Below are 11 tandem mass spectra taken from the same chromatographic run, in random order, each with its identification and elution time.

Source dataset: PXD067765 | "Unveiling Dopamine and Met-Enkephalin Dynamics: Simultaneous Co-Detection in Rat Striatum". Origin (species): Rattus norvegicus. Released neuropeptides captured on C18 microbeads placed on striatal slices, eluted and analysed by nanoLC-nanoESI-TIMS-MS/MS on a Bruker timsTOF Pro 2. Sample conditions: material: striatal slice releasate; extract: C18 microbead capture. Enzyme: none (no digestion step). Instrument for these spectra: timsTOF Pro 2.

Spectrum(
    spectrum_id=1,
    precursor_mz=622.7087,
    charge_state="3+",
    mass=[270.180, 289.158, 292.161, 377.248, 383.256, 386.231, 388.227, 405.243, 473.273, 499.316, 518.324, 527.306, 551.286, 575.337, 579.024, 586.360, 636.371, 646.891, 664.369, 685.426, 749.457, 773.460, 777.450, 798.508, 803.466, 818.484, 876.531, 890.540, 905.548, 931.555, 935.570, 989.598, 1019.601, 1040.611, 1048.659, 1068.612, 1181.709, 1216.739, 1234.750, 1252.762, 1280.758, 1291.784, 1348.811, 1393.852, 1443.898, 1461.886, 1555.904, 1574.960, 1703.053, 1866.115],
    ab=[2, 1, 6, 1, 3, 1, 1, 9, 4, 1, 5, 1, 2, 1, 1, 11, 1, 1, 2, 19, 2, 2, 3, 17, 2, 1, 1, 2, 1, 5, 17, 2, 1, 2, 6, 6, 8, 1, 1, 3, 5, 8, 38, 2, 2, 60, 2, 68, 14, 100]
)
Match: YKILGGSVLHLVLALRGG, probability 99%
Ion assignments: 1866.12 = precursor, 1574.96 = y16, 1461.89 = y15, 1348.81 = y14, 685.43 = y7, 935.57 = y9, 798.51 = y8, 1703.05 = y17, 586.36 = y6, 405.24 = b3, 1181.71 = b11, 1291.78 = y13, 292.16 = b2, 1068.61 = b10, 1048.66 = y10, 1280.76 = b12, 518.32 = b4, 931.56 = b9, 473.27 = y5, 1252.76 = a12, 1443.90 = y15-18, 1393.85 = b13, 1040.61 = a10, 1234.75 = y12, 575.34 = b5, 818.48 = b8, 289.16 = y3, 388.23 = b3-17, 1216.74 = y12-18, 377.25 = a3
Recorded at 20.6 min

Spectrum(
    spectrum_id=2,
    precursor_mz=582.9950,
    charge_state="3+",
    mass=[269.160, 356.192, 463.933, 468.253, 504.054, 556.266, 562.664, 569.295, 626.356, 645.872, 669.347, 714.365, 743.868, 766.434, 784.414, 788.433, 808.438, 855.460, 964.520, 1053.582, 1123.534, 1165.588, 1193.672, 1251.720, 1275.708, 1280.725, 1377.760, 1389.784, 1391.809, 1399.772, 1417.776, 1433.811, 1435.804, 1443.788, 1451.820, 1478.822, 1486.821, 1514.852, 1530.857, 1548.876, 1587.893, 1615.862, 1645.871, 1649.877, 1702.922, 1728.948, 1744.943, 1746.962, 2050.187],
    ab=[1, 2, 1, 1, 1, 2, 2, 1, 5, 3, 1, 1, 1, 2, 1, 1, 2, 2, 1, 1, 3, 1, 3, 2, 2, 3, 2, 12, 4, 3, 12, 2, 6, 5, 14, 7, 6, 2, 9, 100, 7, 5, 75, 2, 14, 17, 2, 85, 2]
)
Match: TPPSLKAVQRIAESHL, probability 99%
Ion assignments: 1548.88 = y14, 1746.96 = precursor, 1451.82 = y13, 1530.86 = y14-18, 1478.82 = b14, 1587.89 = a15, 1615.86 = b15, 626.36 = y11(2+), 1391.81 = b13, 766.43 = y14-17(2+), 808.44 = b15(2+), 1433.81 = y13-18, 1251.72 = y11, 556.27 = y5, 356.19 = y3, 468.25 = y8-18(2+), 269.16 = y2, 669.35 = y6
Recorded at 17.3 min

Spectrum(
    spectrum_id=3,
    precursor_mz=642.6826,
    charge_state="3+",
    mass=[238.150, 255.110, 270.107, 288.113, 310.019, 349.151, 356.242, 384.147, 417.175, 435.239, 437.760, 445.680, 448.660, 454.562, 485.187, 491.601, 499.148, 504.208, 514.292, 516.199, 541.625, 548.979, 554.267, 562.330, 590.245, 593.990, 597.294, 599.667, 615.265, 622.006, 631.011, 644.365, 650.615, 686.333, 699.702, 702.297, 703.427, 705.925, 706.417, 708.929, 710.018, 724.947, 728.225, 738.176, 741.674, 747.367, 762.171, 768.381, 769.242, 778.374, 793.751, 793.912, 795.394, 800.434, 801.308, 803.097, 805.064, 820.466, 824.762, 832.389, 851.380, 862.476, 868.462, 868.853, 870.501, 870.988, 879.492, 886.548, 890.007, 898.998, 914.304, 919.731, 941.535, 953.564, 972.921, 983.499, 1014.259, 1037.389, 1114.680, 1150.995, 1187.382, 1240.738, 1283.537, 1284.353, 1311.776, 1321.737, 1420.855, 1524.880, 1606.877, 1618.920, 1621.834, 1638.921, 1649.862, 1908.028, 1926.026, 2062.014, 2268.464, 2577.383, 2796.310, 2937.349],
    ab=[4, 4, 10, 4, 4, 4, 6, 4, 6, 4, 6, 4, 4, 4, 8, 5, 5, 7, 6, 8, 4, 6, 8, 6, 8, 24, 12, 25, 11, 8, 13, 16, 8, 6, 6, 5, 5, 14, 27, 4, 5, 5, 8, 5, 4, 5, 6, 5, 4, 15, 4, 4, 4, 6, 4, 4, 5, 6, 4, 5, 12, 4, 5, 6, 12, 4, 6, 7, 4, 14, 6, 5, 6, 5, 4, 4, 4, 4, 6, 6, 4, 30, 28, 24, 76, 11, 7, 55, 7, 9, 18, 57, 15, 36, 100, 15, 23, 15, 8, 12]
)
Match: (+42.01)-SGTNNVAQARKLVEQLR, probability 99%
Ion assignments: 1926.03 = precursor, 1311.78 = y11, 1638.92 = y14, 1524.88 = y13, 1240.74 = y10, 599.67 = y16(3+), 1621.83 = b15-17, 644.37 = y5, 705.93 = y12(2+), 899.00 = y16(2+), 870.50 = y15(2+), 615.27 = b6, 270.11 = b3-18, 516.20 = b5, 356.24 = int ARK, 288.11 = b3, 384.15 = b4-18, 870.99 = y15(2+)+i, 890.01 = y16-18(2+)
Recorded at 16.9 min

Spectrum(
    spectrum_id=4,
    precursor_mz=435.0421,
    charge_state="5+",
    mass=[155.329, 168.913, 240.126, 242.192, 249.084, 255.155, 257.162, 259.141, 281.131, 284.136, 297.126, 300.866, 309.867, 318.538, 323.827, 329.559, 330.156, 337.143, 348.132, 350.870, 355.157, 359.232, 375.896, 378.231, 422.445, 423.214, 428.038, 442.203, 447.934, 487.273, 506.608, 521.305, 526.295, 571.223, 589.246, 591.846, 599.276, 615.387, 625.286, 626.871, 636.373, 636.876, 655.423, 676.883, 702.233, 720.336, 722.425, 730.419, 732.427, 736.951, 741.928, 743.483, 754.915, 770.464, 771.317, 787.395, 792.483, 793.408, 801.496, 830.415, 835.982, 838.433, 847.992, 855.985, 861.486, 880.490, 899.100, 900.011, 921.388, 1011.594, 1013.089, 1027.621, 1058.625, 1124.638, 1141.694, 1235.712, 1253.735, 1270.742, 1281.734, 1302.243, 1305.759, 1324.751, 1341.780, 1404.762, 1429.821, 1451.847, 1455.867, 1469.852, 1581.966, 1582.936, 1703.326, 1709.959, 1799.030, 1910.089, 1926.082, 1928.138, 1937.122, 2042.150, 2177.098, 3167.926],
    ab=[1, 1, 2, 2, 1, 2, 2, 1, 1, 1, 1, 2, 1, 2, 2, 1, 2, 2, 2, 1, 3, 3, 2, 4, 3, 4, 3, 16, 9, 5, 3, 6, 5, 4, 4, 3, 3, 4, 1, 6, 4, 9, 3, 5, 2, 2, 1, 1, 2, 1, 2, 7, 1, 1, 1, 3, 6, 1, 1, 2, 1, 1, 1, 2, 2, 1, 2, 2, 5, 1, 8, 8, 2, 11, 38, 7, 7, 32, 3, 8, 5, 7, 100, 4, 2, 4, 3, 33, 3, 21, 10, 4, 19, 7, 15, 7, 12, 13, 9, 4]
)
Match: (+42.01)-SDKSELKAELERKKQRLA, probability 99%
Ion assignments: 1341.78 = y11, 1141.69 = y9, 1469.85 = y12, 1270.74 = y10, 1582.94 = y13, 1799.03 = y15, 442.20 = b4-18, 2042.15 = y17, 447.93 = y11(3+), 1013.09 = y17-17(2+), 1910.09 = y16-17, 1324.75 = y11-17, 1253.74 = y10-17, 743.48 = y6, 626.87 = y10-18(2+), 589.25 = b5, 615.39 = y5, 1451.85 = y12-18, 571.22 = b5-18, 359.23 = y3, 355.16 = b3-18, 900.01 = y15(2+), 330.16 = int SEL, 830.42 = b7, 257.16 = int KQ, 847.99 = y14-17(2+), 1011.59 = y8-17
Recorded at 12.5 min

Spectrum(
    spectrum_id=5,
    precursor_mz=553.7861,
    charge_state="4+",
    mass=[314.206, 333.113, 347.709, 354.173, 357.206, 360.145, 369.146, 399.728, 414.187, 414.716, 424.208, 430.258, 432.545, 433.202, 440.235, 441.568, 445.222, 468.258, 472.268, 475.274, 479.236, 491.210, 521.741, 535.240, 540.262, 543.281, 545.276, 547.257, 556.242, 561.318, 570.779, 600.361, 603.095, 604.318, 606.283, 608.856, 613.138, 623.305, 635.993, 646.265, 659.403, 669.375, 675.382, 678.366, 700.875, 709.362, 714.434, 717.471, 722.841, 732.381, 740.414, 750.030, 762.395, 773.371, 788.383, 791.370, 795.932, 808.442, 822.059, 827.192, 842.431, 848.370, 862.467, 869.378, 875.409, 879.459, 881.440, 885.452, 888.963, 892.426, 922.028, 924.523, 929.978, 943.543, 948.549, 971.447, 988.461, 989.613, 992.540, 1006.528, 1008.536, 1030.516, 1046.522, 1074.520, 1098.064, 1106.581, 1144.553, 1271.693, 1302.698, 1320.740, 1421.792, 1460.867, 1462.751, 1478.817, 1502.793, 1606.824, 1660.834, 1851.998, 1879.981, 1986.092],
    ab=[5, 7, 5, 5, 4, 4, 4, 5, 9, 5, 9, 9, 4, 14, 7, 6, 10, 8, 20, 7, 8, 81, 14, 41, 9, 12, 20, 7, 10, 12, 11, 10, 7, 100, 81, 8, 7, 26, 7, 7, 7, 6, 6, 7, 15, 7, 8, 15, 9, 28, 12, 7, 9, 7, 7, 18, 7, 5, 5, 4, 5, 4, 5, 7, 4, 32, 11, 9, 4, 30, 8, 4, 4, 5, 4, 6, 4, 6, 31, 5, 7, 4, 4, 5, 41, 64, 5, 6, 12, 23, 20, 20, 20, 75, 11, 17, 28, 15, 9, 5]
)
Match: KGAYDAQGTLSKIFKLGGRDS, probability 99%
Ion assignments: 604.32 = y6, 491.21 = y5, 606.28 = b6, 1478.82 = y14, 1106.58 = precursor(2+), 535.24 = b5, 879.46 = y8, 992.54 = y9, 892.43 = b9, 732.38 = y7, 1660.83 = y16-17, 1320.74 = y12, 1462.75 = b14-18, 1421.79 = y13, 1460.87 = y14-18, 791.37 = b8, 1606.82 = y15, 1302.70 = y12-18, 881.44 = b17-17(2+), 445.22 = b13(3+), 430.26 = int TLSK, 773.37 = b8-18, 795.93 = b15-18(2+), 440.24 = y8(2+), 862.47 = y8-17, 1074.52 = b11-18, 360.15 = y3-17, 875.41 = b9-17, 988.46 = b10-17
Recorded at 17.3 min

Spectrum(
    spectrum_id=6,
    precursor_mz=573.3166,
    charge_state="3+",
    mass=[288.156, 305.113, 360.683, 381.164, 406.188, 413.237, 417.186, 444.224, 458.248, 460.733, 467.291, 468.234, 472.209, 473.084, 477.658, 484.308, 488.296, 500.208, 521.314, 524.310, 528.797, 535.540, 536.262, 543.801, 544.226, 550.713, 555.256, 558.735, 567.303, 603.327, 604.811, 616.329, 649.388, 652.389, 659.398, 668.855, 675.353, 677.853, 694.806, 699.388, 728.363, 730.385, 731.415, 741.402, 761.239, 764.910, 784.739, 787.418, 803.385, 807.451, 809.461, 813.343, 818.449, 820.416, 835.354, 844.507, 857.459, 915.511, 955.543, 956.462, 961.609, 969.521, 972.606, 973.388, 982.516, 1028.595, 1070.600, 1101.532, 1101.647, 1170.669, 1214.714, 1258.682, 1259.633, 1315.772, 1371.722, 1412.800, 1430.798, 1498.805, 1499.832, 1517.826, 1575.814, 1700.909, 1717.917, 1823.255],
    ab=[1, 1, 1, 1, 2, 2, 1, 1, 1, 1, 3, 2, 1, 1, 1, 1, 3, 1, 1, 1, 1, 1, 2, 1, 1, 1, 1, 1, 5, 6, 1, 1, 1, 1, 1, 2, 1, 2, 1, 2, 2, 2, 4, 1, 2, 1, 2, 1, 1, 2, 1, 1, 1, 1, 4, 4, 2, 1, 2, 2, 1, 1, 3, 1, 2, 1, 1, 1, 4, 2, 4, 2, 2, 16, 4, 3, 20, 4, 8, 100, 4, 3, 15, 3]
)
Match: SLSDTIEKLKDEVLK, probability 99%
Ion assignments: 1517.83 = y13, 1430.80 = y12, 1315.77 = y11, 1499.83 = y13-18, 603.33 = y5, 567.30 = precursor-18(3+), 844.51 = y7, 1214.71 = y10, 1101.65 = y9, 731.42 = y6, 972.61 = y8, 488.30 = y4, 1412.80 = y12-18, 807.45 = y14-17(2+), 649.39 = y11-18(2+), 969.52 = b9-18, 484.31 = int IEKL, 288.16 = b3
Recorded at 20.6 min

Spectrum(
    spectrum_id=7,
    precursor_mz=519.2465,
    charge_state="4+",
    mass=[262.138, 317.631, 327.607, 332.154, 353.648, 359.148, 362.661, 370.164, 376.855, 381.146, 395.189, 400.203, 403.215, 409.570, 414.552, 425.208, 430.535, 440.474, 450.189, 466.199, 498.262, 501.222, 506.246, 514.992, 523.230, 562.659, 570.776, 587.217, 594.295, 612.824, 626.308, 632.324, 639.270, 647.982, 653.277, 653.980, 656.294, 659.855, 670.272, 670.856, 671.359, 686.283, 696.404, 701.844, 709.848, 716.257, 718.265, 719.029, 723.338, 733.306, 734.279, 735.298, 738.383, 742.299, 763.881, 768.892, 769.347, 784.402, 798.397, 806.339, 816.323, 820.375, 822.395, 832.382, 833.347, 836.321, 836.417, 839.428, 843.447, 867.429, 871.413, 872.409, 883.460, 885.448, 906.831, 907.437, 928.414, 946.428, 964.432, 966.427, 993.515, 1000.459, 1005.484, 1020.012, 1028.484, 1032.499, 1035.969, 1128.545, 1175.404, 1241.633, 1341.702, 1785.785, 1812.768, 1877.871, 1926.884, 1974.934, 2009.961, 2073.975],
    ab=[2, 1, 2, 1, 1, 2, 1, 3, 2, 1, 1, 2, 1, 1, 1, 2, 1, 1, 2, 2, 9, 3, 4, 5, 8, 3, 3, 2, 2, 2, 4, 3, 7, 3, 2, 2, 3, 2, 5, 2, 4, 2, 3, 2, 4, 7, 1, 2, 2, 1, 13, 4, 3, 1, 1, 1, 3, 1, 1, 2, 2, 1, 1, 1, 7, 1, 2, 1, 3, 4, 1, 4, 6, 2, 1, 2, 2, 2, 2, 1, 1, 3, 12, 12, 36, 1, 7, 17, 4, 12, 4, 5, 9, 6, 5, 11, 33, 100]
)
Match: EM(+15.99)RDGEVIKESKQEHKD, probability 99%
Ion assignments: 2073.98 = precursor, 1128.55 = y9, 734.28 = b6, 1241.63 = y10, 833.35 = b7, 716.26 = b6-18, 639.27 = y5-17, 514.99 = precursor-17(4+), 670.27 = b6-64, 1926.88 = y16-18, 709.85 = b12(2+), 656.29 = y5, 769.35 = b7-64, 1000.46 = y8, 670.86 = y11(2+), 262.14 = y2, 612.82 = y10-17(2+), 964.43 = y16-17(2+), 587.22 = b5-18, 376.86 = y9(3+), 946.43 = b8, 816.32 = b7-17, 928.41 = b8-18, 871.41 = y7, 414.55 = y10(3+), 784.40 = y6, 763.88 = y13(2+)
Recorded at 8.8 min

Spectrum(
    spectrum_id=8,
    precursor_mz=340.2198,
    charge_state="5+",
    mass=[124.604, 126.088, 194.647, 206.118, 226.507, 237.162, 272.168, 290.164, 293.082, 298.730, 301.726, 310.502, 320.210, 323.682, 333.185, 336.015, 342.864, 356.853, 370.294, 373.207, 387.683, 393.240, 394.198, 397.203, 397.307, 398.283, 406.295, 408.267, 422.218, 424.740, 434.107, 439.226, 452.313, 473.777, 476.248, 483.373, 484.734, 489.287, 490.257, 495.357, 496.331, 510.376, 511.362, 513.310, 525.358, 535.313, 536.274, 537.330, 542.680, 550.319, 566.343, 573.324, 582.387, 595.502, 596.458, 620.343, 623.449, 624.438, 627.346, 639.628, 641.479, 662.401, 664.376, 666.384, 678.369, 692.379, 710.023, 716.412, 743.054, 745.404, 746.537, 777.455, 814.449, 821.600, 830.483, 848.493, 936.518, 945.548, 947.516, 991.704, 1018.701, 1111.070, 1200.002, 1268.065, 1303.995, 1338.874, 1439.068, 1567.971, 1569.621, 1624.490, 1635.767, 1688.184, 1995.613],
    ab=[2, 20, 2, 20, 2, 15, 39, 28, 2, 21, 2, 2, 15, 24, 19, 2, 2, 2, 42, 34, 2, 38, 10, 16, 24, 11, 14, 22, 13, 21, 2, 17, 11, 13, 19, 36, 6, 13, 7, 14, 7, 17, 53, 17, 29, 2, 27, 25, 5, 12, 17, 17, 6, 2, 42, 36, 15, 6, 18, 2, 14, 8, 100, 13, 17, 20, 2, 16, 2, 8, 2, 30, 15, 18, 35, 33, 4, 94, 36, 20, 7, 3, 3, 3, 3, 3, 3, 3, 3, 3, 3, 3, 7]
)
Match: RKLILKPAIKYTRP, probability 99%
Ion assignments: 664.38 = y5, 945.55 = y8, 511.36 = b4, 370.29 = a3, 596.46 = a5, 272.17 = y2, 483.37 = a4, 830.48 = y7-18, 373.21 = y3, 848.49 = y7, 777.46 = y6, 536.27 = y4, 537.33 = y9(2+), 323.68 = y5-18(2+), 424.74 = y7(2+), 573.32 = int PAIKY, 452.31 = b8-17(2+), 398.28 = b3, 624.44 = b5
Recorded at 12.7 min

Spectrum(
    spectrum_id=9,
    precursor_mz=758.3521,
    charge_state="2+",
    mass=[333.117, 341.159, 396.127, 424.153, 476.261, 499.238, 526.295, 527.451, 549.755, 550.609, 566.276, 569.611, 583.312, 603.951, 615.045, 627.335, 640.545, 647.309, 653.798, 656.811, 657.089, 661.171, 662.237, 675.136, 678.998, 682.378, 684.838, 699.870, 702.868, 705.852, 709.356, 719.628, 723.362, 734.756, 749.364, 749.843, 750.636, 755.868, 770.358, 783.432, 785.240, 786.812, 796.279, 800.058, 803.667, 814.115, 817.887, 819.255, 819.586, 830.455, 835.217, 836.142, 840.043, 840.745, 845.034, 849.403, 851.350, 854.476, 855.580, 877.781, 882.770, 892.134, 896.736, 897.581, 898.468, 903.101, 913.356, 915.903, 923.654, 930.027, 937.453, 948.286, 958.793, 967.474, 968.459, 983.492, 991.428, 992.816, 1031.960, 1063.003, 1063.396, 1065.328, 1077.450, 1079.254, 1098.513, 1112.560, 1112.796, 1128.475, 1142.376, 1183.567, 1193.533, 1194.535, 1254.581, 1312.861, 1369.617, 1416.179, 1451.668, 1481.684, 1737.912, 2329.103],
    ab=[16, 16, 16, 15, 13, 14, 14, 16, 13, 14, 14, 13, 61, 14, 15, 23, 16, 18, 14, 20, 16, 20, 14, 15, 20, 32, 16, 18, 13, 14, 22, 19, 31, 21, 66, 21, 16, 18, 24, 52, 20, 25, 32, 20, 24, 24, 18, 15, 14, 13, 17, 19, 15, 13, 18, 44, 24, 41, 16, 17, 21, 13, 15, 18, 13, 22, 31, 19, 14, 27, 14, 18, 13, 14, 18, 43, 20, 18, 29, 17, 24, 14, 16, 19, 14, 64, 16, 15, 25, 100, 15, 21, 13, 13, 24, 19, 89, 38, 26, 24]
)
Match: M(+15.99)GQAEEATVGHIEK, probability 99%
Ion assignments: 1183.57 = y11, 749.36 = precursor-18(2+), 1112.56 = y10, 583.31 = y5, 783.43 = y7, 983.49 = y9, 854.48 = y8, 682.38 = y6, 1369.62 = b13, 749.84 = precursor-17(2+), 647.31 = y12-18(2+), 333.12 = b3, 684.84 = y13(2+), 662.24 = b6, 526.30 = y4, 566.28 = y5-17
Recorded at 12.3 min

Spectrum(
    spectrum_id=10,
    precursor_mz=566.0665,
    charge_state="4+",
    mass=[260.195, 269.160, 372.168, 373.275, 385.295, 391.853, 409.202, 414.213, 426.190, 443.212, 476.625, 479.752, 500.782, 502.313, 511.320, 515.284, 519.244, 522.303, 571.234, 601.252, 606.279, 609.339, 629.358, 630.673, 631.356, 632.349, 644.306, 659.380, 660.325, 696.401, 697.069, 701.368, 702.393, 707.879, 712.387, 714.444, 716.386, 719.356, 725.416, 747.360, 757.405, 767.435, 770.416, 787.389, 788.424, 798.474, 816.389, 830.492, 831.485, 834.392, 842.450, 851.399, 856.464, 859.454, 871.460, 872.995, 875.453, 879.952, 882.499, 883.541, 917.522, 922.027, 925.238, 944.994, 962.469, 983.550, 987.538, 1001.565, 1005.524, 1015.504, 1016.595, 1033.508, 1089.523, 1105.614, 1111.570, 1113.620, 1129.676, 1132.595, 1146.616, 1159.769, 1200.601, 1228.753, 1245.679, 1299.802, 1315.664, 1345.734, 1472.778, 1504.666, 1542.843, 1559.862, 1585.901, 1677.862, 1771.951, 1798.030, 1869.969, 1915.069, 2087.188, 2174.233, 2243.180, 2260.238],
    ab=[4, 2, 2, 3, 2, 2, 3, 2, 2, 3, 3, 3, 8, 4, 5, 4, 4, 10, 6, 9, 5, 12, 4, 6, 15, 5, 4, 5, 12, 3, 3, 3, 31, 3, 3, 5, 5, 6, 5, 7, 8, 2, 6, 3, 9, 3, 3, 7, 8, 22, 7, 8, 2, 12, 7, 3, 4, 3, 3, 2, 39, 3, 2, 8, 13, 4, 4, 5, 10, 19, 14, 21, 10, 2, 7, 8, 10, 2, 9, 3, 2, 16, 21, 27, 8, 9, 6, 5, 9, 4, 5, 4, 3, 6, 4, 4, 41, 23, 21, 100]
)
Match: SSSTRSIDKAVLVSKAEELLK, probability 99%
Ion assignments: 2087.19 = y19, 917.52 = y8, 702.39 = y6, 1299.80 = y12, 2174.23 = y20, 834.39 = b8, 1245.68 = b12, 1033.51 = b10, 1015.50 = b10-18, 1228.75 = y11, 631.36 = y5, 1016.60 = y9, 962.47 = b9, 1005.52 = a10, 1129.68 = y10, 1542.84 = b15-17, 944.99 = b18(2+), 871.46 = b17-18(2+), 830.49 = y7, 719.36 = b7, 714.44 = y13(2+), 1001.57 = b19(2+), 716.39 = b14(2+), 632.35 = y5+i, 606.28 = b6, 725.42 = y20(3+), 260.20 = y2, 502.31 = y4, 1559.86 = b15, 519.24 = b5, 701.37 = b7-18, 476.63 = y13(3+), 696.40 = y19(3+), 373.28 = y3, 707.88 = b14-17(2+), 816.39 = b8-18, 443.21 = int AEEL, 1132.60 = b11, 372.17 = int EEL
Recorded at 17.3 min

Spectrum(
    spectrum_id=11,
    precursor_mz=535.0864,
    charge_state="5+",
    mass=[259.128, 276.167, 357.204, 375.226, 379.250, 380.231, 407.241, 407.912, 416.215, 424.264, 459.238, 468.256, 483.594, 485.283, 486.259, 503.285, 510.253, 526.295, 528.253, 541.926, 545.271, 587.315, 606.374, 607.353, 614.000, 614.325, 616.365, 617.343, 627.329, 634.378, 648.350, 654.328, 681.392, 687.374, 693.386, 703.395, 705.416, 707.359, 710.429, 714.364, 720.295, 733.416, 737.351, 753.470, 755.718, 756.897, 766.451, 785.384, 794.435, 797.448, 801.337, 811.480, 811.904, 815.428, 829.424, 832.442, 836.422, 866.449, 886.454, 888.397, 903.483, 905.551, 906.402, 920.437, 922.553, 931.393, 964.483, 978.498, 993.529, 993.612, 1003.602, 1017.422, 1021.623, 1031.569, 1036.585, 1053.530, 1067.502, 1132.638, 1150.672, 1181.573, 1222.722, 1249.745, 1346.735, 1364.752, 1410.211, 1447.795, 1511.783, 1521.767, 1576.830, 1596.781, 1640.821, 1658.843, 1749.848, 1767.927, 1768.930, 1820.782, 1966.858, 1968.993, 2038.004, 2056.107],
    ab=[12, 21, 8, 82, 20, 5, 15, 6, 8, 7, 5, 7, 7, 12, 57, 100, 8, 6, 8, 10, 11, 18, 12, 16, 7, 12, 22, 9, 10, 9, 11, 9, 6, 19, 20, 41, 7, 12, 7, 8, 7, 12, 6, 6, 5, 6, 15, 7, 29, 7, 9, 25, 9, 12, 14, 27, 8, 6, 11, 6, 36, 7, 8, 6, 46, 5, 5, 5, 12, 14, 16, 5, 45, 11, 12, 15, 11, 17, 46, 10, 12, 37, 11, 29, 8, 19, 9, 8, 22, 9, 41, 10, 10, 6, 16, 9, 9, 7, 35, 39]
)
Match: RHIKASTKVEVDM(+15.99)EKAESLQVTR, probability 99%
Ion assignments: 503.29 = y4, 375.23 = y3, 486.26 = y4-17, 922.55 = b8, 1150.67 = b10, 1021.62 = b9, 1640.82 = b14, 703.40 = y6, 2056.11 = b18, 1249.75 = b11, 903.48 = y8, 2038.00 = b18-18, 1364.75 = b12, 794.44 = b7, 832.44 = y7, 1576.83 = b14-64, 616.37 = y5, 276.17 = y2, 693.39 = b6, 379.25 = a3, 1447.80 = b13-64, 1132.64 = b10-18, 1768.93 = b15, 1003.60 = b9-18, 766.45 = a7, 407.24 = b3, 993.61 = a9, 614.33 = b16(3+)+i, 606.37 = b5, 485.28 = y4-18, 259.13 = y2-17, 815.43 = y7-17, 1031.57 = y9, 1346.74 = b12-18, 886.45 = y8-17, 1749.85 = y15, 1511.78 = b13, 654.33 = y11(2+), 811.90 = b14-18(2+), 1521.77 = y13, 416.22 = int KAES, 357.20 = int KVE, 905.55 = b8-17, 1968.99 = b17, 614.00 = b16(3+), 866.45 = y15-18(2+), 755.72 = y20(3+)
Recorded at 11.9 min